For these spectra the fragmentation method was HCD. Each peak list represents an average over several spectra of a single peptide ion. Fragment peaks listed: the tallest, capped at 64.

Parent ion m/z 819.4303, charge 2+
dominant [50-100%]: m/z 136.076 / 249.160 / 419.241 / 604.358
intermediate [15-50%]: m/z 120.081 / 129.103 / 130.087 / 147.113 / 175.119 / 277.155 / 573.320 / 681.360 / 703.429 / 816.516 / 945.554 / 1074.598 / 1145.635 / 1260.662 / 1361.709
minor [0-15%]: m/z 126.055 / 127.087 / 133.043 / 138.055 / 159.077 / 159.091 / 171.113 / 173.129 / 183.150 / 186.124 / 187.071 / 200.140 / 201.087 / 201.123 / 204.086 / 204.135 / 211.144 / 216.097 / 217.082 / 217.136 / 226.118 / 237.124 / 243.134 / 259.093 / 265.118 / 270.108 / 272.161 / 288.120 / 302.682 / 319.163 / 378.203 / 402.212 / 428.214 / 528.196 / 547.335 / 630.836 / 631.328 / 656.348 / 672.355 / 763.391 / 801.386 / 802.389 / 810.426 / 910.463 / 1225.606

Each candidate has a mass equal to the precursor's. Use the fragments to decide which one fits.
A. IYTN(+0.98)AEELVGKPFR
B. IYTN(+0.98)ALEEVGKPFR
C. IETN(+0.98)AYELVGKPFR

Option A.

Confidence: almost certain
Peaks accounted for: imm F at 120.081, imm Y at 136.076, int. N(+0.98)A-CO at 159.077, y1 at 175.119, int. GK at 186.124, int. N(+0.98)A at 187.071, int. AE at 201.087, int. TN(+0.98) at 217.082, int. YT-CO at 237.124, int. EL at 243.134, a2 at 249.160, int. EE at 259.093, int. YT at 265.118, int. TN(+0.98)A-H2O at 270.108, b2 at 277.155, int. TN(+0.98)A at 288.120, b3 at 378.203, y3-NH3 at 402.212, y3 at 419.241, y4 at 547.335, y10 2+ at 573.320, y5 at 604.358, y11 2+ at 630.836, y11 2+ iso1 at 631.328, y12-H2O 2+ at 672.355, y12 2+ at 681.360, y6 at 703.429, prec-H2O 2+ at 810.426, y7 at 816.516, y8 at 945.554, y9 at 1074.598, y10 at 1145.635, y11 at 1260.662, y12 at 1361.709